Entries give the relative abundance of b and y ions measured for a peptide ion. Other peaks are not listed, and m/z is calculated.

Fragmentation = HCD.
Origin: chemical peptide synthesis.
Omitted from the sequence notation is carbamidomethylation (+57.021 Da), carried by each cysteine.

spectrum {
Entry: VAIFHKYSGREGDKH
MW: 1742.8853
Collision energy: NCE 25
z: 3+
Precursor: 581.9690
MZ  I(rel)  Ion
156.0768  64  y1
171.1128  6  b2
284.1717  12  y2
431.2653  2  b4
443.2123  1  y8++
524.7440  4  y9++
568.3242  4  b5
588.7914  11  y10++
657.3209  17  y11++
696.4191  3  b6
730.8677  70  b13++
787.3972  15  y13++
794.9152  100  b14++
822.9157  6  y14++
1048.4806  1  y9
1176.5756  1  y10
}

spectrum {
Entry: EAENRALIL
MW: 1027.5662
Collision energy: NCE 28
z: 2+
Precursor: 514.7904
MZ  I(rel)  Ion
132.1019  62  y1
201.0870  8  b2
245.1860  42  y2
392.7010  10  b7++
671.3107  15  b6
784.3948  100  b7
828.4938  25  y7
897.4789  39  b8
}

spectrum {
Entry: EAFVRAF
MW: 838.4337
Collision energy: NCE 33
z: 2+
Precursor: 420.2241
MZ  I(rel)  Ion
166.0863  12  y1
201.0870  7  b2
237.1234  4  y2
320.1843  5  y5++
393.2245  81  y3
492.2929  100  y4
639.3613  65  y5
710.3984  10  y6
}

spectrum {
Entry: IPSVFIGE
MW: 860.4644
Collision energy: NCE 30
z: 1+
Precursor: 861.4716
MZ  I(rel)  Ion
148.0604  21  y1
205.0819  8  y2
211.1441  20  b2
298.1761  27  b3
318.1660  7  y3
397.2445  33  b4
465.2344  7  y4
544.3130  100  b5
657.3970  23  b6
714.4185  6  b7
748.3876  16  y7
}